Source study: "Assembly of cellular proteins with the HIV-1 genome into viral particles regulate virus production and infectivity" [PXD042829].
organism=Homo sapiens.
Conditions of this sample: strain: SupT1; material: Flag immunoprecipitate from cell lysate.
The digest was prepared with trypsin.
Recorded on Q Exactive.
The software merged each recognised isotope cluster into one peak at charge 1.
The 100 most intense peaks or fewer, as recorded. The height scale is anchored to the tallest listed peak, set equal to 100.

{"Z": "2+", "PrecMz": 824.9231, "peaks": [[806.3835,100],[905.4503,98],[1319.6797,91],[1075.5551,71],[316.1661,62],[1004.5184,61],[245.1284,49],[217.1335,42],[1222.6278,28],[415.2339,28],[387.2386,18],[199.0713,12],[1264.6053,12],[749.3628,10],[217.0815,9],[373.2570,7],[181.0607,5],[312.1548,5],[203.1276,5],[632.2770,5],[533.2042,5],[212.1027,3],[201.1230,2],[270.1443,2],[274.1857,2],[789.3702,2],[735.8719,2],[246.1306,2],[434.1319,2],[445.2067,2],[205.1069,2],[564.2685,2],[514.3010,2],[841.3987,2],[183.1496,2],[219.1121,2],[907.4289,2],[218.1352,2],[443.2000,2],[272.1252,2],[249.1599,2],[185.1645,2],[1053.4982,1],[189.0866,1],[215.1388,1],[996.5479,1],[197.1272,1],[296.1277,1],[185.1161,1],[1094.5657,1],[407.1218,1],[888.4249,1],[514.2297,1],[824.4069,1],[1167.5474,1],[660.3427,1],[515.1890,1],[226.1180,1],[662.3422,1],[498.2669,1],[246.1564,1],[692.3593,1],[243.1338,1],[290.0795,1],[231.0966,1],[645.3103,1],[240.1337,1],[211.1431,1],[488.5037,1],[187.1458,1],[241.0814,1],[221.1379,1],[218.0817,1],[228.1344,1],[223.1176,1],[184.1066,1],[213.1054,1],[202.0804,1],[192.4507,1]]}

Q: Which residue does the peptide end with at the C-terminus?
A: Arginine (R)

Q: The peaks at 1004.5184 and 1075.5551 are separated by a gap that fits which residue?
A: The peaks are 71.0367 apart, matching alanine (A) with residue mass 71.0371.

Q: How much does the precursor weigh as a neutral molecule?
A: 1647.832 Da, found by subtracting 1.00728 from the m/z and multiplying the difference by 2.

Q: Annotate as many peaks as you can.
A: 806.3835 is y7; 905.4503 is y8; 1319.6797 is y12; 1075.5551 is y10; 316.1661 is int. PFA; 1004.5184 is y9; 245.1284 is int. PF; 217.1335 is int. PF-CO; 1222.6278 is y11; 415.2339 is int. PFAV; 199.0713 is b2-H2O; 749.3628 is y6; 217.0815 is b2; 373.2570 is y3; 312.1548 is b3-H2O; 201.1230 is int. SI; 274.1857 is y2; 246.1306 is int. PF 13C; 434.1319 is int. GSC[+57.0215]E; 514.3010 is int. PFAVV; 183.1496 is int. IP-CO; 219.1121 is int. FA; 218.1352 is int. PF-CO 13C; 189.0866 is a2; 888.4249 is y8-NH3; 660.3427 is y12^2; 290.0795 is int. C[+57.0215]E; 645.3103 is y5-NH3; 211.1431 is int. IP

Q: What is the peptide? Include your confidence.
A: ESIPFAVVGSC[+57.0215]EVVR [almost certain, 99%]